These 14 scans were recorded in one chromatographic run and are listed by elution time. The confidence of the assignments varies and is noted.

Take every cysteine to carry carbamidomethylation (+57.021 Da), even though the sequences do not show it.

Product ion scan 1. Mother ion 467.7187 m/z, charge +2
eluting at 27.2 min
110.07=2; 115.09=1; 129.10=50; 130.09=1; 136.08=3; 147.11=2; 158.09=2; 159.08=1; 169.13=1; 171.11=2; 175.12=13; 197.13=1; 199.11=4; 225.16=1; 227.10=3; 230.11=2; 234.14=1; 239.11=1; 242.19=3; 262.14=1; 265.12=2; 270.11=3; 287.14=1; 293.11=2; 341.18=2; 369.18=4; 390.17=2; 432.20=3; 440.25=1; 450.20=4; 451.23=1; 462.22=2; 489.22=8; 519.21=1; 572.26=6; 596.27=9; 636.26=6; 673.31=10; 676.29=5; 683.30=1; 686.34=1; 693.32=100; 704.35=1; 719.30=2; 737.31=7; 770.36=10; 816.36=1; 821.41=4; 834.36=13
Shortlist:
- VPTM[+15.9949]GPCR picked at isotope +1, 0.90
Assignments:
y1-NH3: 158.09
a2: 169.13
y1: 175.12
b2: 197.13
y4: 489.22
y5-CH4SO: 572.26
y5: 636.26
y6-CH4SO: 673.31
y6: 737.31
y7-CH4SO: 770.36
y7: 834.36

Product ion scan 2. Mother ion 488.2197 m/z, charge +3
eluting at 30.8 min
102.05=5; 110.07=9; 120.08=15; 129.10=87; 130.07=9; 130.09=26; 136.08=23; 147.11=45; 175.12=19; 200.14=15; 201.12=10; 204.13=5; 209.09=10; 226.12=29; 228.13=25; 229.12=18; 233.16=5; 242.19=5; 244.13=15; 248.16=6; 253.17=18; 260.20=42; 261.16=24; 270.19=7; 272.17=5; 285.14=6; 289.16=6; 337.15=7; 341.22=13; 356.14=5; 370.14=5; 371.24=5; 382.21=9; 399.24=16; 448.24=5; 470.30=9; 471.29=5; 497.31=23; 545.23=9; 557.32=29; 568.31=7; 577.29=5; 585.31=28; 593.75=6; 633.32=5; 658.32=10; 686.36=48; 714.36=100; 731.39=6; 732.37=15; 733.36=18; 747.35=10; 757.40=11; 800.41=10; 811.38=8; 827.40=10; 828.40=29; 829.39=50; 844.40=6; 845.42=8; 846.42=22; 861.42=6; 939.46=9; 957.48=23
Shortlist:
- YIPPSCCHAETK, 0.90
Assignments:
immonium E: 102.05
immonium H: 110.07
y1-H2O: 129.10
y1-NH3: 130.09
immonium Y: 136.08
y1: 147.11
y2: 248.16
y4: 448.24
y9 2+: 545.23
y10 2+: 593.75
Apparently also in the isolation window: LREWENK, charge 2, m/z 487.76; its peaks: y2 261.16, b2 270.19, b3 399.24, b4 585.31, b5 714.36, b6 828.40, y6 861.42

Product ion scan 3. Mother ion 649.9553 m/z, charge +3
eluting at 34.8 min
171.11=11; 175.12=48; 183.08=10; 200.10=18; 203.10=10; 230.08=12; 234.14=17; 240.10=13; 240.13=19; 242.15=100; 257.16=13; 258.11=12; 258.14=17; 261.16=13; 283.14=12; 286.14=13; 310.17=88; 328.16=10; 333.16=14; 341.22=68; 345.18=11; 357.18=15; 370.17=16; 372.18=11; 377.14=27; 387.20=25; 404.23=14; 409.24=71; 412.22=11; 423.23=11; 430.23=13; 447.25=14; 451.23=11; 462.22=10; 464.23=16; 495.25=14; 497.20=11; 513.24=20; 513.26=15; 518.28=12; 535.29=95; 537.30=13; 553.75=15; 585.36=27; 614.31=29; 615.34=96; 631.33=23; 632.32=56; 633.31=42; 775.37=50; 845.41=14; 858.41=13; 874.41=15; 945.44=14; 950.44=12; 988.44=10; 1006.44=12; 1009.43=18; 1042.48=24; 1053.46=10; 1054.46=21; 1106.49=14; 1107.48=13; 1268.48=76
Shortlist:
- AQGAQEQEPSM[+15.9949]CPAGGSVK, 0.90
Assignments:
b2-NH3: 183.08
b2: 200.10
b3-NH3: 240.10
b4: 328.16
y5-NH3: 430.23
y5: 447.25
y11 2+: 553.75
y7: 615.34
y8: 775.37
y9-CH4SO: 858.41
y10-CH4SO: 945.44
y10: 1009.43
y11: 1106.49

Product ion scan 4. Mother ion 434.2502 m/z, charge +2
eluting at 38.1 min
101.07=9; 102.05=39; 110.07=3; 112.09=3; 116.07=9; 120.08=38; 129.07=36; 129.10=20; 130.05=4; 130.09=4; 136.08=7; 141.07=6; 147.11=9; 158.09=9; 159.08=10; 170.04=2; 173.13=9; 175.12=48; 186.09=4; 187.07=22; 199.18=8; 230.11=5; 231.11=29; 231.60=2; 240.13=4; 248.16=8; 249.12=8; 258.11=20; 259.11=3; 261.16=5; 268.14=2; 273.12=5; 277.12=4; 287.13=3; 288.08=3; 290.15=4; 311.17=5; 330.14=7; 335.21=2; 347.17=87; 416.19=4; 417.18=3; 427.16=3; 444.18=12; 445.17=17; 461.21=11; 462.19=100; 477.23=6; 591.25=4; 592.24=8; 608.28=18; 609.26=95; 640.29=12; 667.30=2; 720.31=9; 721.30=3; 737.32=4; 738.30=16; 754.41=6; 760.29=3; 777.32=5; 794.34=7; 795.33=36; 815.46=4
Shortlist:
- [-17.0265]-QKLEAAKP, 0.80
Assignments:
immonium E: 102.05
y1: 116.07
b2: 240.13
b3-H2O: 335.21

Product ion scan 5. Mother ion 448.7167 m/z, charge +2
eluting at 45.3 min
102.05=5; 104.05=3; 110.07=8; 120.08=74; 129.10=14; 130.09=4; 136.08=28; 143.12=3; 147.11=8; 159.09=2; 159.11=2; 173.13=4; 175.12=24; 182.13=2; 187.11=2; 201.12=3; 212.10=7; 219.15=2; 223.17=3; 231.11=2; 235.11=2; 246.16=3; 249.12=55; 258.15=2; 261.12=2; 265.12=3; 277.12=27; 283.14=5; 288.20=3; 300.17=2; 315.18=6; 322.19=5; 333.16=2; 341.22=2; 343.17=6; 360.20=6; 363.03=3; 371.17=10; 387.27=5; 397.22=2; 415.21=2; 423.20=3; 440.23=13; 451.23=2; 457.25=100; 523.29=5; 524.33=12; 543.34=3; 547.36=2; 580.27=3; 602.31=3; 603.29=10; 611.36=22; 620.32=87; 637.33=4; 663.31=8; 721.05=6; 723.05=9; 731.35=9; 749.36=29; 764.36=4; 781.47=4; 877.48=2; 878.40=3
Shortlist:
- FEYPNAR, 0.99
Assignments:
immonium E: 102.05
immonium F: 120.08
immonium Y: 136.08
y1: 175.12
internal PN: 212.10
y2: 246.16
a2: 249.12
internal YP: 261.12
b2: 277.12
internal PNA: 283.14
y3-NH3: 343.17
y3: 360.20
y4-NH3: 440.23
y4: 457.25
y5-NH3: 603.29
y5: 620.32
y6-H2O: 731.35
y6: 749.36

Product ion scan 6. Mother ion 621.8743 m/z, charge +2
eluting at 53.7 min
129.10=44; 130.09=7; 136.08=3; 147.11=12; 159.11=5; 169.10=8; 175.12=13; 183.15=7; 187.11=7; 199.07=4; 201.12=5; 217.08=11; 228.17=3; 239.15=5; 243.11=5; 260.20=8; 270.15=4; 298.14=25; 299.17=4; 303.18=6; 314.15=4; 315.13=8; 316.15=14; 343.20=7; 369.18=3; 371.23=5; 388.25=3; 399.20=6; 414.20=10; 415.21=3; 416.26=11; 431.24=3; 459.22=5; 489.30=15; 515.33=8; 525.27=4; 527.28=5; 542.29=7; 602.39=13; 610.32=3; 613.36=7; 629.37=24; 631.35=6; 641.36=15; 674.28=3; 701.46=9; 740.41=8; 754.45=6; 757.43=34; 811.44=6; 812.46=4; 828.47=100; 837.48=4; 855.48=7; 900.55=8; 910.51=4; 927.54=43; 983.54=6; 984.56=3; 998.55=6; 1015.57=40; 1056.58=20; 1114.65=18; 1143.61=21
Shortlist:
- KVDAQVLTQIK, 0.99
Assignments:
y1-H2O: 129.10
y1-NH3: 130.09
y1: 147.11
b2: 228.17
y2: 260.20
internal AQV: 299.17
internal DAQ: 315.13
b3: 343.20
y3-NH3: 371.23
y3: 388.25
internal VDAQ: 414.20
y4: 489.30
b5-NH3: 525.27
b5: 542.29
y5: 602.39
precursor-NH3 2+: 613.36
b6: 641.36
y6: 701.46
b7: 754.45
b8-H2O: 837.48
y8: 900.55
b9: 983.54
y9-NH3: 998.55
y9: 1015.57
y10: 1114.65

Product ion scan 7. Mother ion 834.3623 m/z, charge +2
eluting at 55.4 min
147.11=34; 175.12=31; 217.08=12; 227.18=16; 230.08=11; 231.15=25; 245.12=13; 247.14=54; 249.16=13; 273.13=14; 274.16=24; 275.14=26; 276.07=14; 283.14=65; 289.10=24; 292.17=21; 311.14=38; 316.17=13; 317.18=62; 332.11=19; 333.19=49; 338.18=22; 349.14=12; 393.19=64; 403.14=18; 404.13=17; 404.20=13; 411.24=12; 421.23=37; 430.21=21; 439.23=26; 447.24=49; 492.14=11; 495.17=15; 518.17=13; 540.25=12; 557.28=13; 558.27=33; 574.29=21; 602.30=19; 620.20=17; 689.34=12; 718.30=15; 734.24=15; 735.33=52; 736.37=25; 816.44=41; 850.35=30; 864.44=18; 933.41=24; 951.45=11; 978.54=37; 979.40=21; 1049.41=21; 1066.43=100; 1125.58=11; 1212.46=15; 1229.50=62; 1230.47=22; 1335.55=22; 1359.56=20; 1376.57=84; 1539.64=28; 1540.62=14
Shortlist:
- KYFYSEDCQNWK, 0.99
Assignments:
y1: 147.11
internal SE: 217.08
b2-H2O: 274.16
b2-NH3: 275.14
internal DC: 276.07
internal YF-CO: 283.14
internal CQ: 289.10
b2: 292.17
internal YF: 311.14
y2-NH3: 316.17
internal SED: 332.11
y2: 333.19
internal CQN: 403.14
internal DCQ: 404.13
a3: 411.24
b3-H2O: 421.23
y3-NH3: 430.21
b3: 439.23
y3: 447.24
internal YSED: 495.17
internal DCQN: 518.17
y4-NH3: 558.27
b4: 602.30
b5: 689.34
y5-NH3: 718.30
y5: 735.33
y6: 850.35
b7: 933.41
y7: 979.40
y8-NH3: 1049.41
y8: 1066.43
y9-NH3: 1212.46
y9: 1229.50
b10: 1335.55
y10: 1376.57
y11: 1539.64

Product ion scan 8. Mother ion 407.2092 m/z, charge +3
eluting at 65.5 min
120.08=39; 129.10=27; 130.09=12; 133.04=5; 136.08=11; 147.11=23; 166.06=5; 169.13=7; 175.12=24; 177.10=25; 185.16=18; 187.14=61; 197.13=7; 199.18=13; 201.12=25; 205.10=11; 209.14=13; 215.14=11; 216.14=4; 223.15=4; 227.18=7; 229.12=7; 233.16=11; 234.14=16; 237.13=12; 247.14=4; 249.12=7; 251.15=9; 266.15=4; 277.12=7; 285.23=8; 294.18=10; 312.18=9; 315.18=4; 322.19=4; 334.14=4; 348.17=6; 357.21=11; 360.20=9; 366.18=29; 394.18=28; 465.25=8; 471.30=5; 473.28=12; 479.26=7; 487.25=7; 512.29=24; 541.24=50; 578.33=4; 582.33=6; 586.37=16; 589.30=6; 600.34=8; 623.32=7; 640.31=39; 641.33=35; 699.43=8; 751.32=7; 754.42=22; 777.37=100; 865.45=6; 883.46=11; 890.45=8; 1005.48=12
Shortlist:
- TLDIHVFCSK, 0.99
Assignments:
immonium F: 120.08
y1-H2O: 129.10
y1-NH3: 130.09
immonium C(cam): 133.04
y1: 147.11
a2: 187.14
b2-H2O: 197.13
internal LD-CO: 201.12
internal HV-CO: 209.14
b2: 215.14
y2-H2O: 216.14
internal IH-CO: 223.15
internal LD: 229.12
y2: 234.14
internal HV: 237.13
internal VF: 247.14
internal IH: 251.15
internal DIH: 366.18
y3: 394.18
internal DIHV: 465.25
internal LDIH: 479.26
y4: 541.24
y5: 640.31
y6: 777.37
y7: 890.45
y8: 1005.48

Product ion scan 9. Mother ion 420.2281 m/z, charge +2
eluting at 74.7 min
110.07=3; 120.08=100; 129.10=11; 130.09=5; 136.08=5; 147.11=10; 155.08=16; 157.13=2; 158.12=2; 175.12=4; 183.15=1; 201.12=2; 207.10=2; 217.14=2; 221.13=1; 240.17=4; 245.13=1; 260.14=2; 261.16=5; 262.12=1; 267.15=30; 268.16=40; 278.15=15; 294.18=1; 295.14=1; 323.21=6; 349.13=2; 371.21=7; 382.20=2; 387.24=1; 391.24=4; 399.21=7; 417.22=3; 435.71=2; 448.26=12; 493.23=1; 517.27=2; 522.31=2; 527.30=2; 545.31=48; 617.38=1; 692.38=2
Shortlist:
- FFPGLMK, 0.99
Assignments:
immonium F: 120.08
y1-H2O: 129.10
y1-NH3: 130.09
y1: 147.11
internal PG: 155.08
internal FP: 245.13
y2-H2O: 260.14
a2: 267.15
internal PGL: 268.16
y2: 278.15
b2: 295.14
y3: 391.24
internal PGLM: 399.21
y4: 448.26
y5: 545.31
y6: 692.38

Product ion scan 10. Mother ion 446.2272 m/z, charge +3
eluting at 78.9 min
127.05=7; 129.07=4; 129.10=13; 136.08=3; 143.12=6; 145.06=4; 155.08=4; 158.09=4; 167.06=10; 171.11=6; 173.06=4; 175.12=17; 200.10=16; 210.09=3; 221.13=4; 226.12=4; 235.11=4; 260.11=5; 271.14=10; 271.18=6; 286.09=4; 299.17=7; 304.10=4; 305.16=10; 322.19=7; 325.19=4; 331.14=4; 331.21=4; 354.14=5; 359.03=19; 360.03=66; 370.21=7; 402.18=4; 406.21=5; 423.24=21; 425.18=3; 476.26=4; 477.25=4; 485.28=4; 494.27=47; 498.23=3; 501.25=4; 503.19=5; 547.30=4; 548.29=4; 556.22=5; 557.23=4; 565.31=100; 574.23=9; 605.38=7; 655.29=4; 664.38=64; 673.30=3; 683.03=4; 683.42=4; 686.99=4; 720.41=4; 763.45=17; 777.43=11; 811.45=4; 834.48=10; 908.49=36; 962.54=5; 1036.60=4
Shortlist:
- GDMAGAAVVAATFR, 0.99
Assignments:
internal AG: 129.07
internal AV-CO: 143.12
a2: 145.06
y1-NH3: 158.09
internal AV: 171.11
b2: 173.06
y1: 175.12
internal AGA: 200.10
internal MAG: 260.11
internal AGAA: 271.14
b3-H2O: 286.09
internal GAAV: 299.17
b3: 304.10
y2-NH3: 305.16
y2: 322.19
internal MAGA: 331.14
y3-NH3: 406.21
y3: 423.24
y4-H2O: 476.26
y4-NH3: 477.25
y4: 494.27
b6: 503.19
y5-H2O: 547.30
y5-NH3: 548.29
b7-H2O: 556.22
y5: 565.31
b7: 574.23
b8-H2O: 655.29
y6: 664.38
b8: 673.30
y7: 763.45
y8: 834.48
y10: 962.54

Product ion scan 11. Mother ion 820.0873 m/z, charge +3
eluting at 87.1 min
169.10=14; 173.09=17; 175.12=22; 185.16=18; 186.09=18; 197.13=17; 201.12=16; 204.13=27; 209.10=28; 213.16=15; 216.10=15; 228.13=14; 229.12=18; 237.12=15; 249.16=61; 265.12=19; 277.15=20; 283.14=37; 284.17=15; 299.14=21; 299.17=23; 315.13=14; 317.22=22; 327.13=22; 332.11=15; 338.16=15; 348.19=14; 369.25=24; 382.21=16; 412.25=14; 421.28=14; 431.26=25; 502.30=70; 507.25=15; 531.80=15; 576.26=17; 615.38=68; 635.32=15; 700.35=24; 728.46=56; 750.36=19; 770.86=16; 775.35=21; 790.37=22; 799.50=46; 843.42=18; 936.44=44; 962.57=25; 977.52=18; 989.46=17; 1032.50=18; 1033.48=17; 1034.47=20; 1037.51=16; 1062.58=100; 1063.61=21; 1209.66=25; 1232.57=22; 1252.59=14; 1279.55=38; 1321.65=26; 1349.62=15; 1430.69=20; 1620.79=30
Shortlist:
- TKDLGGQSTTNEYTYAIIANLGK, 0.99
Assignments:
b3 2+: 173.09
y2: 204.13
internal LGG: 228.13
internal IAN: 299.17
y3: 317.22
internal YAI: 348.19
internal AIIA: 369.25
internal IIAN: 412.25
y4: 431.26
y5: 502.30
y6: 615.38
b7: 700.35
y7: 728.46
y8: 799.50
y9: 962.57
y10: 1063.61
y11-NH3: 1209.66
b12: 1232.57

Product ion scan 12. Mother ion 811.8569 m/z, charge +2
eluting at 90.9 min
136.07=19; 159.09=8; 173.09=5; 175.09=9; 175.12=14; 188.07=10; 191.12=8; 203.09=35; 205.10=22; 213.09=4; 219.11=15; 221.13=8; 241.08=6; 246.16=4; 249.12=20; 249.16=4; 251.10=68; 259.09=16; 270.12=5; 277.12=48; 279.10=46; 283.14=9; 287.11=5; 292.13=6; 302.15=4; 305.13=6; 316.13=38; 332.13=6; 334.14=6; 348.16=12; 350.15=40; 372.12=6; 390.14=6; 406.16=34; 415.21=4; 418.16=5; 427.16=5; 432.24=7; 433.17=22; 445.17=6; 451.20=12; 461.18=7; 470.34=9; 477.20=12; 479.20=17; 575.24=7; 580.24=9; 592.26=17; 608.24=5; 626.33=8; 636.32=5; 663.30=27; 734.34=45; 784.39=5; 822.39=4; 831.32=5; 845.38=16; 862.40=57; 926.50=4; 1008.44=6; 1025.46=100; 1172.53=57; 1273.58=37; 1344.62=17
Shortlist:
- DYATFYQAACWAR, 0.99
Assignments:
immonium W: 159.09
internal AT: 173.09
y1: 175.12
internal TF-CO: 221.13
y2: 246.16
internal TF: 249.12
a2: 251.10
b2: 279.10
internal YQ: 292.13
y3-NH3: 415.21
internal ACW: 418.16
y3: 432.24
b4-H2O: 433.17
y4-NH3: 575.24
b5-H2O: 580.24
y4: 592.26
y5: 663.30
y6: 734.34
y7-NH3: 845.38
y7: 862.40
y8-NH3: 1008.44
y8: 1025.46
y9: 1172.53
y10: 1273.58
y11: 1344.62

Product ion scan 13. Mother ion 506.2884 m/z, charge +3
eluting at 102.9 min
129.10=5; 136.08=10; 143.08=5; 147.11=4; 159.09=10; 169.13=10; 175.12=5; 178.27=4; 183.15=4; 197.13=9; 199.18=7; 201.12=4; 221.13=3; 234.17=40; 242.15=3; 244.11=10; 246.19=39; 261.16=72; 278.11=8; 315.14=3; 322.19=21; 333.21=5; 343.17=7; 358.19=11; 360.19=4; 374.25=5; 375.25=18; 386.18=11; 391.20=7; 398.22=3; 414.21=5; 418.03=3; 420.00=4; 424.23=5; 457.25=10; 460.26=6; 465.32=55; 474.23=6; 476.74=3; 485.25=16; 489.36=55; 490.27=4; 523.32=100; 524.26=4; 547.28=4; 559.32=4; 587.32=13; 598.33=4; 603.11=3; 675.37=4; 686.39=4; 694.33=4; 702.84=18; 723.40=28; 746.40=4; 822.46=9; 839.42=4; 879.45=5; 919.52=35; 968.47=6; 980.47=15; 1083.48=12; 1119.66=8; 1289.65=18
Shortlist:
- AAGWVIPVYNLVSK, 0.99
Assignments:
y1-H2O: 129.10
immonium Y: 136.08
b2: 143.08
y1: 147.11
immonium W: 159.09
y3: 333.21
a4: 358.19
b4: 386.18
a5: 457.25
y8 2+: 460.26
b5: 485.25
b6: 598.33
y6: 723.40
y7: 822.46
y8: 919.52

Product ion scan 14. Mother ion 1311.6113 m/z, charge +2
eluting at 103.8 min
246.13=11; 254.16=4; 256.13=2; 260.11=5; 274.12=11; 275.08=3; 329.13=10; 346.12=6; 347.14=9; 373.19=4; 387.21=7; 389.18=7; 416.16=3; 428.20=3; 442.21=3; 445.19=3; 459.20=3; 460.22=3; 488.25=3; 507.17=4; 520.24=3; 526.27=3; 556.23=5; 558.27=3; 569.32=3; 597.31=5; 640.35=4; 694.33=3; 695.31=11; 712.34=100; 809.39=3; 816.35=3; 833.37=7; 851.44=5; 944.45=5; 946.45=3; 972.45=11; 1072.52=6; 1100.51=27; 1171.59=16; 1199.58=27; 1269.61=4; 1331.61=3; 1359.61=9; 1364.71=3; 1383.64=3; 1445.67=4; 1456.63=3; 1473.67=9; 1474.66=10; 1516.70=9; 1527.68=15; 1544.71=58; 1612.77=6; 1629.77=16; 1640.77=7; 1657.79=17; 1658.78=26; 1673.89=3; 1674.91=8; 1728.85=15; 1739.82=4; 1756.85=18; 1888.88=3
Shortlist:
- RPSANADPYQVCNAIVCSVCLLD, 0.99
Assignments:
internal CL-CO: 246.13
b2: 254.16
internal PSA: 256.13
internal VC: 260.11
internal CL: 274.12
internal CN: 275.08
internal VCS-H2O: 329.13
internal CNA: 346.12
internal VCS: 347.14
internal IVC: 373.19
internal CLL: 387.21
internal PYQ: 389.18
internal VCNA: 445.19
internal CNAI: 459.20
internal IVCS: 460.22
internal PYQV: 488.25
internal CSVC: 507.17
y4: 520.24
b5: 526.27
a6: 569.32
b6: 597.31
b7-H2O: 694.33
b7-NH3: 695.31
b7: 712.34
b8: 809.39
a9: 944.45
b9: 972.45
a10: 1072.52
b10: 1100.51
a11: 1171.59
b11: 1199.58
a12: 1331.61
b12: 1359.61
b13-NH3: 1456.63
a16: 1728.85
b16-NH3: 1739.82
b16: 1756.85

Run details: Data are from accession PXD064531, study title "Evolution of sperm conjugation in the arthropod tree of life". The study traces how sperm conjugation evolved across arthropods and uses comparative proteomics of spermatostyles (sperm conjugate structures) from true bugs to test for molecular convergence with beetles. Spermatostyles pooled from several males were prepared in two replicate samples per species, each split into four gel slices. Sample details: organism: Cuerna striata; material: spermatostyles (pooled from several males); extract: SDS-PAGE gel slice, in-gel tryptic digest; fraction: gel slice 3. Peptides were generated by digestion with trypsin. Tandem mass spectra were obtained on Orbitrap Fusion Lumos.